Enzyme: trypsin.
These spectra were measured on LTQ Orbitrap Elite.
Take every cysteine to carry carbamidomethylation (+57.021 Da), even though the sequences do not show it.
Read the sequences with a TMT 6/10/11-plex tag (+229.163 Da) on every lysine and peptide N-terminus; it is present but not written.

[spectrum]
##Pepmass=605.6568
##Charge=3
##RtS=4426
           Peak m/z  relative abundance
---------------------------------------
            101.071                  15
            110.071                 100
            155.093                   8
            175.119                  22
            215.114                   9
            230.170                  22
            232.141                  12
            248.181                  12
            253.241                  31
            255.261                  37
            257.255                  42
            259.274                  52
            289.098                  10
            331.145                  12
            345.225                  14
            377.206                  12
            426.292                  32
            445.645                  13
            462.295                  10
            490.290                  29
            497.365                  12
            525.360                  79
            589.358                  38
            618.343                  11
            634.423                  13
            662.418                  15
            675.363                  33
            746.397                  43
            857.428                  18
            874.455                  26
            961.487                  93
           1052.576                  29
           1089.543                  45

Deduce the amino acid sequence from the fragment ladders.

In neutral form, the 3+ precursor at m/z 605.6568 has a mass of 1813.949 Da.

y series, reading in from the C-terminus, initial value water plus a proton (19.018):
y1 175.119: +156.101 = R
y2 232.141: +57.022 = G
y3 345.225: +113.084 = L/I
y5 618.343: +273.118 = perhaps C(+57.02) + L/I, or S + W (order unknown)
y6 675.363: +57.020 = G
y7 746.397: +71.034 = A
y8 874.455: +128.058 = Q
y9 961.487: +87.032 = S
y10 1089.543: +128.056 = Q
Mass difference, last y ion to MH+: 725.41 = a gap that this step does not resolve

Beginning at a proton (1.007), read the b ions from the N-terminus:
b1 377.206: +376.199 = M(+15.99) with the terminal +229.16
b2 490.290: +113.084 = L/I
b3 589.358: +99.068 = V

Given the precursor mass, the b ion at 589.358 and the y ion at 1089.543 break bonds that are 137.06 apart: H

Reading, N- to C-terminus: M[Oxidation]LVHQSQAG[273.118]LGR (unresolved stretches are given as masses). I and L are not distinguished.

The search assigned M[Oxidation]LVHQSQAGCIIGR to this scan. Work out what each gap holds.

C[Carbamidomethyl]I weighs 273.115, for the gap of 273.118.
Calculated mass 1813.949 Da; observed 1813.949 Da.

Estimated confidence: 0.99
Explained peaks: 175.119: y1, 232.141: y2, 345.225: y3, 618.343: y5, 675.363: y6, 746.397: y7, 874.455: y8, 961.487: y9, 1089.543: y10, 377.206: b1, 490.290: b2, 589.358: b3, 215.114: y2-NH3, 857.428: y8-NH3, 426.292: b2-CH4SO, 525.360: b3-CH4SO, 662.418: b4-CH4SO, 462.295: a2, 289.098: internal-AGC, 331.145: internal-GCI, 101.071: imm. Q, 110.071: imm. H, 230.170: whole tag